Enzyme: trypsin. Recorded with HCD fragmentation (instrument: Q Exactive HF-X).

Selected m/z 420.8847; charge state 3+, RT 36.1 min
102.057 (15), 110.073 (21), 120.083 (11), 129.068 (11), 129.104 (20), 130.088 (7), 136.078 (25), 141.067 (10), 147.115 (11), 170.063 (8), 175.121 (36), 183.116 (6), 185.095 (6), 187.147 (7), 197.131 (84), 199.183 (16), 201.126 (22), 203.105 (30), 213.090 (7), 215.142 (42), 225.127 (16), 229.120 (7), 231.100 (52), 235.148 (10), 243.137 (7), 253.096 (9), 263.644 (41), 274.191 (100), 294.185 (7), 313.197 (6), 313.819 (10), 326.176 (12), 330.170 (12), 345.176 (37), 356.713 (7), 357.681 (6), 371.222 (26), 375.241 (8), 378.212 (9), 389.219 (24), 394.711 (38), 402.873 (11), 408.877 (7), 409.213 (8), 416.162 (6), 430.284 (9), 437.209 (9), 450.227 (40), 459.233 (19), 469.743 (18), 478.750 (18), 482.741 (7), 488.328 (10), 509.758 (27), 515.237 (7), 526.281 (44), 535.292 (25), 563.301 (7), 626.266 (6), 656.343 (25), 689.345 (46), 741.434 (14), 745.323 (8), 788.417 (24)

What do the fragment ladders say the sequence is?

The 3+ precursor ion, m/z 420.8847, has neutral mass 1259.632 Da.

y series, reading in from the C-terminus, initial value water plus a proton (19.018):
y1 175.121: +156.103 = R
y2 274.191: +99.070 = V
y3 389.219: +115.028 = D
y4 526.281: +137.062 = H
y5 689.345: +163.064 = Y
y6 788.417: +99.072 = V
Subtract the last y ion from the whole peptide (MH+): 472.22 = a stretch of undetermined residues

That gives [472.22 Da]VYHDVR; these steps do not settle the rest.

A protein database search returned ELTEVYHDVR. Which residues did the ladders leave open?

472.22 = ELTE (calculated 472.217)
Its calculated mass is 1259.615 Da, and the precursor gives 1259.632.

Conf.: 0.99
Matched peaks:
mz,ion
175.121,y1
274.191,y2
389.219,y3
526.281,y4
263.644,y4++
689.345,y5
345.176,y5++
788.417,y6
394.711,y6++
459.233,y7++
509.758,y8++
243.137,b2
450.227,y7-H2O++
225.127,b2-H2O
326.176,b3-H2O
102.057,a1
215.142,a2
201.126,int(EV-CO)
203.105,int(TE-CO)
213.090,int(TE-H2O)
229.120,int(EV)
231.100,int(TE)
253.096,int(HD)
330.170,int(TEV)
416.162,int(YHD)
110.073,H immonium
136.078,Y immonium